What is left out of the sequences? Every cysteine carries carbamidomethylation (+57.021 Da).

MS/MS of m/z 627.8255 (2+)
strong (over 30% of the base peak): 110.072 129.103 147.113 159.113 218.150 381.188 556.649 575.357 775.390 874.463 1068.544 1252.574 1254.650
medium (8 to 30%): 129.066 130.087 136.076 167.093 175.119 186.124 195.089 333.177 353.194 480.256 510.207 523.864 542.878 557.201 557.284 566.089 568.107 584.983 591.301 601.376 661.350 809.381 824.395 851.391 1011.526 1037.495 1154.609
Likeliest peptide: SVGHVNSGAIDAK, 0.99
Molecular formula: C52H87N17O19 | Calculated monoisotopic mass: 1253.6364 Da | Error: +0.0 ppm | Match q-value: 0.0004 | Neutral mass: 1253.636 Da
What each peak is:
ion	m/z
y1	147.113
y2	218.150
y3	333.177
y7	661.350
y8	775.390
y9	874.463
y10	1011.526
y11	1068.544
b4	381.188
b5	480.256
b9	809.381
b11	1037.495
y1-H2O	129.103
y1-NH3	130.087
a2	159.113
a4	353.194
precursor	1254.650
GA internal	129.066
GH-CO internal	167.093
GH internal	195.089
imm. H	110.072

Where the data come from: The biological source of the sample is Trypanosoma brucei. The sample: material: cells; time: bloodstream form. The protease used was trypsin. Acquisition instrument: Q Exactive. Processing: isotope clusters collapsed and converted to charge 1; other peaks left as measured.